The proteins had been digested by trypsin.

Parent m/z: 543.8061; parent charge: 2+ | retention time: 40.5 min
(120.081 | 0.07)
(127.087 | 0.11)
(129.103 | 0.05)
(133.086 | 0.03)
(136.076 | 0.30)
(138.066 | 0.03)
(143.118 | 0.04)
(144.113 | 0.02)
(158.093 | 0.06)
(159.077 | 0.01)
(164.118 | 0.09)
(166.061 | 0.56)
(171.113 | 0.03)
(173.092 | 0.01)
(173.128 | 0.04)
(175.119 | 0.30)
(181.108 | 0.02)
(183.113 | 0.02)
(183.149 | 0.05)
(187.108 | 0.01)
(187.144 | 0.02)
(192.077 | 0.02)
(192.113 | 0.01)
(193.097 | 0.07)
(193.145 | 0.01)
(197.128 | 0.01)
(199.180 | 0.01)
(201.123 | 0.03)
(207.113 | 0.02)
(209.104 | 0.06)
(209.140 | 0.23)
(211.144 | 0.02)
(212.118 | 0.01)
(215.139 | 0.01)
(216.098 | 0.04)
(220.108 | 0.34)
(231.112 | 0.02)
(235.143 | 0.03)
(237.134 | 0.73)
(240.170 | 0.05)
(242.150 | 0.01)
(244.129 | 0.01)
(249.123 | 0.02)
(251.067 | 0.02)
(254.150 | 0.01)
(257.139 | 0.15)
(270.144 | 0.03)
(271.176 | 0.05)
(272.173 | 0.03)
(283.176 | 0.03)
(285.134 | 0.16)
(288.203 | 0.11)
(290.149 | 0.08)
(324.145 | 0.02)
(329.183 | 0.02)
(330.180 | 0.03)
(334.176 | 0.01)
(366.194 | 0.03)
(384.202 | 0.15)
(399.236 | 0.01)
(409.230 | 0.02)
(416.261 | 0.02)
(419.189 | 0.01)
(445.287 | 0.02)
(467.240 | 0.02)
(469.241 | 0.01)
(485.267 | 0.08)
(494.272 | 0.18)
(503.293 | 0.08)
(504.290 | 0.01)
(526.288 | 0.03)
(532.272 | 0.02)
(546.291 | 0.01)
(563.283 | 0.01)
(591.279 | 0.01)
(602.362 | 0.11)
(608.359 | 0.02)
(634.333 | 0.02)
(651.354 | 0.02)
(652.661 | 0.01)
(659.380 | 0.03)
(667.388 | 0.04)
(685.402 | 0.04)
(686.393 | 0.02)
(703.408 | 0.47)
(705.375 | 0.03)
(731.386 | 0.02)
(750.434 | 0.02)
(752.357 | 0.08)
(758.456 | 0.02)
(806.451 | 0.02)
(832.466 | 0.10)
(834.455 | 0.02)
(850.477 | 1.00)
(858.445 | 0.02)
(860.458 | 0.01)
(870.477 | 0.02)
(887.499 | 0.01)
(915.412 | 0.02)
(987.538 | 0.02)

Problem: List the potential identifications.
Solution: VHFTVSQIR, 99%

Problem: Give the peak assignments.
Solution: 120.081 [immonium F], 158.093 [y1-17], 173.128 [TV-28 internal], 175.119 [y1], 183.113 [TV-18 internal], 187.108 [VS internal], 201.123 [TV internal], 209.140 [a2], 216.098 [SQ internal], 231.112 [FT-18 internal], 237.134 [b2], 242.150 [QI internal], 249.123 [FT internal], 257.139 [HF-28 internal], 271.176 [y2-17], 285.134 [HF internal], 288.203 [y2], 329.183 [SQI internal], 366.194 [b3-18], 384.202 [b3], 399.236 [y3-17], 416.261 [y3], 467.240 [b4-18], 485.267 [y8-18^2+], 494.272 [y8^2+], 503.293 [y4], 602.362 [y5], 685.402 [y6-18], 703.408 [y6], 832.466 [y7-18], 850.477 [y7], 987.538 [y8]

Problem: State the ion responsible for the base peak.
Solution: Ion y7 is the peak at m/z 850.477: the last 7 residues (FTVSQIR), charge 1+.

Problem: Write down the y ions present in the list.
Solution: y1, y2, y3, y4, y5, y6, y7 and y8.